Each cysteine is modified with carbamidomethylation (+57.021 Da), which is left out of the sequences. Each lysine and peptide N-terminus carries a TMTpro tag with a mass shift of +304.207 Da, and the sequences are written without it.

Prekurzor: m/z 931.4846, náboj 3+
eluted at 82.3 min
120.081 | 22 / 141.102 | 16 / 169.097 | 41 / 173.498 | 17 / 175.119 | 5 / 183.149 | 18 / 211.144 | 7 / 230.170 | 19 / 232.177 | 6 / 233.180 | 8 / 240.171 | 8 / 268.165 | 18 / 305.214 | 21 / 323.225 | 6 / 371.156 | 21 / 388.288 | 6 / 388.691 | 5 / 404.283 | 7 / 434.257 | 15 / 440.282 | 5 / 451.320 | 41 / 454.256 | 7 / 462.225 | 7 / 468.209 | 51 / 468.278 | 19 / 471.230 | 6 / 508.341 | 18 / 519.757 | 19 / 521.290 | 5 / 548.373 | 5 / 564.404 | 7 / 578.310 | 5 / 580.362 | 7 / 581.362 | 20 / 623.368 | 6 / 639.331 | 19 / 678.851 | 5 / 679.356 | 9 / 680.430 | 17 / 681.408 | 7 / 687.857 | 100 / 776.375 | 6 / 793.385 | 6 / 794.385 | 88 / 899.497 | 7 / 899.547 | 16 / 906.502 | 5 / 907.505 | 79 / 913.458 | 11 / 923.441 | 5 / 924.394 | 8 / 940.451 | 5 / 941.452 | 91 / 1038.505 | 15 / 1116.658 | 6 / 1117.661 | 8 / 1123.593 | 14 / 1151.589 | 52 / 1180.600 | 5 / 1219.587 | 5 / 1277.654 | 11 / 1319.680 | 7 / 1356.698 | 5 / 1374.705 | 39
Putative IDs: {"ESGTDFPIPAVPPGTDPETEK": 0.99}
PTMs: only the fixed ones
Theoretical neutral mass: 2791.4413 Da
Mass error: -3.3 ppm
Intensity explained: 75%
Backbone bonds with an ion: 16 of 20
Neutral mass: 2791.432 Da
Peaks accounted for: y10^2 at 687.857, b6 at 941.452, b5 at 794.385, y5 at 907.505, b8 at 1151.589, int. PPGTD at 468.209, y1 at 451.320, int. PA at 169.097, y10 at 1374.705, imm(F) at 120.081, int. PGTD at 371.156, intact tag at 305.214, y9^2 at 639.331, int. PAV at 268.165, int. PI-28 at 183.149, int. PA-28 at 141.102, b1 at 434.257, b7 at 1038.505, a8 at 1123.593, a6 at 913.458, y9 at 1277.654, b4 at 679.356, y2 at 580.362, y3 at 681.408, b10 at 1319.680, int. PI at 211.144, y5^2 at 454.256, b5-18 at 776.375, y10-18^2 at 678.851, b3 at 578.310, y10-18 at 1356.698, y8 at 1180.600, b6-18 at 923.441, b2 at 521.290

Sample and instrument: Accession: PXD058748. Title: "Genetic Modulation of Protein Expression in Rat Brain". The sample comes from Rattus norvegicus. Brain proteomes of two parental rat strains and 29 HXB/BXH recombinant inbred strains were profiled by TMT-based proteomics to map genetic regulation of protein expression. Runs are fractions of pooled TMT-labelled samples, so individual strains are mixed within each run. Sample conditions: material: whole brain. The sample was digested using trypsin. Fragmentation by HCD; spectra measured on Orbitrap Fusion.